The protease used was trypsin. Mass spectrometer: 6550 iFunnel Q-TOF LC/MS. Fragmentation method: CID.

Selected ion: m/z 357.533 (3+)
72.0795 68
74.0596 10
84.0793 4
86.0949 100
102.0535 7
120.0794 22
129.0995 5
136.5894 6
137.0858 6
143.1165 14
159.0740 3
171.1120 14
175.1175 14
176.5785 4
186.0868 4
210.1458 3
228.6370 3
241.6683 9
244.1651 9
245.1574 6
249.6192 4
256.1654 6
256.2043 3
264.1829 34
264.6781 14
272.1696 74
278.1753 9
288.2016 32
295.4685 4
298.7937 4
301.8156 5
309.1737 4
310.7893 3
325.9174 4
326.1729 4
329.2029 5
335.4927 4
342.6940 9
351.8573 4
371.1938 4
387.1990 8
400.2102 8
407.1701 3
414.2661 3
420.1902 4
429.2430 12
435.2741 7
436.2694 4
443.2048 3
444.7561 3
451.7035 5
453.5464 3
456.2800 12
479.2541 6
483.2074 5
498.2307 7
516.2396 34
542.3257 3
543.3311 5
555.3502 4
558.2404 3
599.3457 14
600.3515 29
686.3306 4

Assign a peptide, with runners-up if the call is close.
1. IKDVVEDPR [99%]

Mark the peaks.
[(72.0795, "imm(V)"), (84.0793, "imm(K-NH3)"), (86.0949, "imm(L/I)"), (102.0535, "imm(E)"), (136.5894, "y2(2+)"), (175.1175, "y1"), (249.6192, "y4-H2O(2+)"), (272.1696, "y2"), (278.1753, "b5(2+)"), (342.6940, "b6(2+)"), (351.8573, "parent-NH3(3+)"), (387.1990, "y3"), (400.2102, "b7(2+)"), (456.2800, "b4"), (479.2541, "y8(2+)"), (498.2307, "y4-H2O"), (516.2396, "y4"), (555.3502, "b5")]

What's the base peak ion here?
Peak at m/z 86.0949, assigned imm(L/I): the immonium ion of leucine or isoleucine.

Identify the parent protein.
dihydrolipoyllysine-residue succinyltransferase (L484_011938, W9R4B7, Morus notabilis), residues 410 to 418.

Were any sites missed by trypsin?
Cleavage did not occur after K2; the total is 1.